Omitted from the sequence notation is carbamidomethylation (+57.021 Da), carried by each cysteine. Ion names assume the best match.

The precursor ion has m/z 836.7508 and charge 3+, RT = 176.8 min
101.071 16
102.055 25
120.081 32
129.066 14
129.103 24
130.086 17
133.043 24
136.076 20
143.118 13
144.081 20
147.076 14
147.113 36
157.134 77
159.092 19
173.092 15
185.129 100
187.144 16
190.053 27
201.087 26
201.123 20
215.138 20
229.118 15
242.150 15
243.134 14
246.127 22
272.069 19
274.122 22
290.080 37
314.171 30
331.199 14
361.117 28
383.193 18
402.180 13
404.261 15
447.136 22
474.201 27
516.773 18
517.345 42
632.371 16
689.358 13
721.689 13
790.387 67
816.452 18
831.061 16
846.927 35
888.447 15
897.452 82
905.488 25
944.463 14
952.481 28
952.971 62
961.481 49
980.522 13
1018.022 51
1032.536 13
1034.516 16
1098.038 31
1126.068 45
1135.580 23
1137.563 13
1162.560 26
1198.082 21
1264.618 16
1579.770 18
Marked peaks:
b2+ 185.129
y15++ 897.452
a2+ 157.134
y13++ 790.387
y16-NH3++ 952.971
y17++ 1018.022
y16++ 961.481
y4+ 517.345
EC internal 290.080
y1+ 147.113
y14++ 846.927
y18++ 1098.038
b3+ 314.171
y16-H2O++ 952.481
AEC internal 361.117
b4+ 474.201
AE internal 201.087
y19++ 1162.560
y7+ 905.488
imm. E 102.055
imm. C(cam) 133.043
y1-H2O+ 129.103
y9+ 1135.580
CL-CO internal 246.127
CL internal 274.122
y20++ 1198.082
TI internal 215.138
IS internal 201.123
EC-H2O internal 272.069
y13+ 1579.770
y1-NH3+ 130.086
y10+ 1264.618
TI-CO internal 187.144
imm. Q 101.071
y5+ 632.371
AE-CO internal 173.092
DL internal 229.118
y3+ 404.261
LQ internal 242.150
LE internal 243.134
y11++ 689.358
CLQ internal 402.180
Top candidate: IAECLQTISDLETECLDLRTK
Match confidence: very strong, 99%
Theoretical neutral mass: 2507.2247 Da
Bond coverage: 16 of 20
Protein match: Autophagy-related protein 16-1 (ATG16L1, Q676U5)
Taxon: Homo sapiens

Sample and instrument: Source species: Homo sapiens. Experimental condition: material: colorectal tissue, microdissected cells (FFPE); clinical group: adenoma. Digestion protease: trypsin. Note that fragmentation was by HCD.